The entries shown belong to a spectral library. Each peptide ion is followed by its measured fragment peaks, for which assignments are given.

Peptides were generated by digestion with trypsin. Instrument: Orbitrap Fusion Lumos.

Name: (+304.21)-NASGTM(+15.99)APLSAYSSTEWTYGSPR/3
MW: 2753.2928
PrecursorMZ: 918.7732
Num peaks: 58
183.149 13
204.898 6
226.822 100
230.170 7
237.968 7
255.145 7 y2-NH3
272.171 9 y2
280.165 11 int PLS-H2O
298.176 13 int PLS
305.214 6 cleaved tag
359.199 35 y3
392.246 10
416.224 12 y4
424.208 12
432.714 23
441.719 9
445.738 9
463.283 23
468.734 10
477.239 12
525.765 12
546.569 7
566.329 8
577.326 13 b3
579.285 15 y5
594.322 32
634.347 8 b4
680.335 11 y6
695.374 15
717.386 19 b5-H2O
723.367 84
735.392 20 b5
745.456 10
806.434 7
820.418 84
866.415 14 y7
872.457 7
882.429 28 b6
889.473 22 b7-CH4SO
891.493 72
901.485 7
925.480 8
927.427 8
953.466 72 b7
995.466 9 y8
1096.508 8 y9
1097.506 13
1155.855 8
1163.590 7 b9
1183.532 16 y10
1185.563 8
1270.569 29 y11
1433.642 16 y12
1434.641 29
1505.673 13
1591.693 10 y14
1592.702 21
2187.748 10
Estimated confidence: near certain, 99%

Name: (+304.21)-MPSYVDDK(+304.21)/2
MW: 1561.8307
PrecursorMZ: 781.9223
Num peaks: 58
226.815 28
226.831 12
230.170 7
233.181 5
304.231 2
305.214 21 cleaved tag
319.999 2
348.155 3 int PSY
360.256 4
388.289 8
408.260 30 a1
413.739 3
414.243 3
436.255 100 b1
447.222 3 int PSYV
451.320 34 y1
519.308 2
550.385 2
559.331 2
562.250 2 int PSYVD
563.691 2
564.303 2 y7²⁺
566.346 24 y2
576.331 3
620.337 7 b3
661.422 3
662.789 2
677.272 5
681.374 26 y3
689.416 5
712.357 2
745.270 3
755.405 5
772.912 2 prec-H2O²⁺
773.417 3 prec-H2O²⁺ isotope
823.380 3
854.478 4 a5
882.470 7 b5
895.414 3
943.499 8 y5
966.447 4
967.450 5
970.452 4
972.470 6
973.460 3
997.495 11 b6
1030.537 6 y6
1109.571 5 y7-H2O
1112.521 13 b7
1127.590 63 y7
1169.530 3
1254.604 2
1258.630 5
1330.660 3
1333.671 3
1401.702 32
1405.711 13
1407.717 33
Estimated confidence: near certain, 99%

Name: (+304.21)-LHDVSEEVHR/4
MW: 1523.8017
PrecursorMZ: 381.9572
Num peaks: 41
110.071 63 Imm-H
158.092 9 y1-NH3
175.119 35 y1
187.108 25 int VS
201.800 6
206.127 9 y3²⁺
223.220 6
226.822 70
253.094 12 int HD
261.642 7 y4-H2O²⁺
278.183 22 b2²⁺
284.124 6
295.150 8 y2-NH3
299.704 9
305.213 29 cleaved tag
312.178 47 y2
335.196 8
335.696 100 b3²⁺
371.234 16
385.231 23 b4²⁺
390.305 17 a1
404.286 8
411.246 19 y3
418.299 58 b1
419.741 49 b5-H2O²⁺
423.963 5
428.747 31 b5²⁺
484.262 12 b6-H2O²⁺
493.267 7 b6²⁺
532.817 6
540.289 20 y4
555.360 11 b2
562.317 8
603.995 6
605.301 8
610.555 7
669.333 10 y5
745.428 11
756.364 29 y6
1172.447 7
1235.234 6
Estimated confidence: near certain, 99%

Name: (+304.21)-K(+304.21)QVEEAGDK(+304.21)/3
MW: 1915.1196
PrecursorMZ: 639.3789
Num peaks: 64
226.822 48
230.170 17
233.181 6
305.215 13 cleaved tag
369.262 7 b1²⁺
388.289 7
433.292 12 b2²⁺
451.319 22 y1
468.829 8
477.100 3
482.826 17 b3²⁺
533.355 4
547.347 13 b4²⁺
566.350 5 y2
576.388 4
577.380 4
580.387 4
597.869 4
611.870 15 b5²⁺
623.369 18 y3
633.378 6 prec-H2O³⁺
694.409 13 y4
704.442 5
733.411 12 b8²⁺
742.924 4
745.440 7
843.988 11
869.495 11
878.003 59
878.502 100
880.504 44
881.006 53
932.559 5
937.552 5
952.490 13 y6
964.649 4 b3
1051.564 5 y7
1061.589 4
1065.567 3
1116.599 9
1117.579 9
1120.607 7
1122.624 4
1156.072 4
1180.628 5
1223.734 3
1304.682 3
1305.686 7
1310.688 3
1311.688 5
1319.764 3
1322.686 4
1466.814 4
1523.822 7
1530.850 4
1532.849 5
1576.846 6
1593.863 23
1594.859 29
1595.843 16
1601.869 8
1602.876 10
1605.897 19
1622.877 5
Estimated confidence: near certain, 99%

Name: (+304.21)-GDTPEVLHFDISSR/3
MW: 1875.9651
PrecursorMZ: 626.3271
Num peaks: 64
110.071 26 Imm-H
136.075 37
175.119 11 y1
221.084 13
225.042 21
226.821 44
227.039 12
239.094 31
241.092 12
258.108 13
295.102 14
297.099 13
299.061 32
301.059 10
316.209 10
349.681 6
355.069 41
359.027 12
369.121 7
371.192 5
380.239 7
391.193 9
395.717 8
420.240 12
431.213 21 y7²⁺
444.758 22
451.320 15
462.265 29 y4
477.261 16 b2
518.325 39
528.252 12
529.813 7
533.325 7
548.373 59
577.290 16 y5
578.308 35 b3
585.272 53
590.345 23
619.409 10
631.410 33
650.335 6 y11²⁺
661.381 38
698.356 57
724.360 45 y6
759.471 16
762.429 6
776.409 8 a5
789.424 5
790.425 100
804.404 51 b5
811.440 62
861.418 41 y7
875.475 7 a6
876.511 6
888.511 29
903.473 25 b6
924.522 21
925.504 9
953.487 54
974.503 22 y8
1016.556 12 b7
1066.572 14
1073.573 7 y9
1299.663 10 y11
Estimated confidence: near certain, 98%